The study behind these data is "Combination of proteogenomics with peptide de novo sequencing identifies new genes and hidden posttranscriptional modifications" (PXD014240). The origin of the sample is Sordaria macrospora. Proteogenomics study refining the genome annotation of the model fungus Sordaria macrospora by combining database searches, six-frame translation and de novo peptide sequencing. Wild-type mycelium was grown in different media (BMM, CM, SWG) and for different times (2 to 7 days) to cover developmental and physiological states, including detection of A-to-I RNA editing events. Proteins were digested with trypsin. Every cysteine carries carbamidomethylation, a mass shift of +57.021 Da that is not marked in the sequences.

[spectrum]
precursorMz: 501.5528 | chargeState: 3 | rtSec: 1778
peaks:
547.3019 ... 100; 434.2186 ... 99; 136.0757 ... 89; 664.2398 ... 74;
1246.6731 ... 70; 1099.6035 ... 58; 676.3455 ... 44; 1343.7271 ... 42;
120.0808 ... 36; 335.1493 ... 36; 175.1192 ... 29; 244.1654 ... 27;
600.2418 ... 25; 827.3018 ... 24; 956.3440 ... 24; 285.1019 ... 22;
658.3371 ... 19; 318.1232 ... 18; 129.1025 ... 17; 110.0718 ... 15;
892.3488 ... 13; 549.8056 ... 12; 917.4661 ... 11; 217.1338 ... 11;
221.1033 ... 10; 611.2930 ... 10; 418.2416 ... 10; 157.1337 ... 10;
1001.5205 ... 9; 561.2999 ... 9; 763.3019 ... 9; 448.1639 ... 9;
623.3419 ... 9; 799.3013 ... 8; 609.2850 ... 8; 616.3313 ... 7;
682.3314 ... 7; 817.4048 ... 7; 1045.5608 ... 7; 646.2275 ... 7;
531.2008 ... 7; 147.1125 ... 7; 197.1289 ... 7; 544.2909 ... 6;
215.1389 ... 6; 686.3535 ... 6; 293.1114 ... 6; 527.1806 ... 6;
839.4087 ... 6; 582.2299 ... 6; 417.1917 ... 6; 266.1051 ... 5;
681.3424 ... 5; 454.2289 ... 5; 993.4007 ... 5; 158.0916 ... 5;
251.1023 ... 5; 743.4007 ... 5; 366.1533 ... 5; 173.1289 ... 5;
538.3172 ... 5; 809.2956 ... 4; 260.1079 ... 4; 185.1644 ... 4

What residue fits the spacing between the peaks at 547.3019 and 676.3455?
Peak-to-peak difference 129.0436; matches glutamate (E), residue mass 129.0426.

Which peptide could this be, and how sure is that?
1. HM(ox)YTDYEIVCR	99%

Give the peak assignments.
110.0718 is immonium H | 136.0757 is immonium Y | 158.0916 is y1-NH3 | 175.1192 is y1 | 221.1033 is b2-CH4SO | 260.1079 is internal-VC | 266.1051 is b4-H2O 2+ | 285.1019 is b2 | 293.1114 is internal-YE | 318.1232 is y2-NH3 | 335.1493 is y2 | 417.1917 is y3-NH3 | 434.2186 is y3 | 448.1639 is b3 | 527.1806 is internal-M(ox)YTD | 531.2008 is b4-H2O | 547.3019 is y4 | 600.2418 is b5-CH4SO | 646.2275 is b5-H2O | 658.3371 is y5-H2O | 664.2398 is b5 | 676.3455 is y5 | 763.3019 is b6-CH4SO | 809.2956 is b6-H2O | 827.3018 is b6 | 839.4087 is y6 | 892.3488 is b7-CH4SO | 956.3440 is b7

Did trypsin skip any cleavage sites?
None were missed.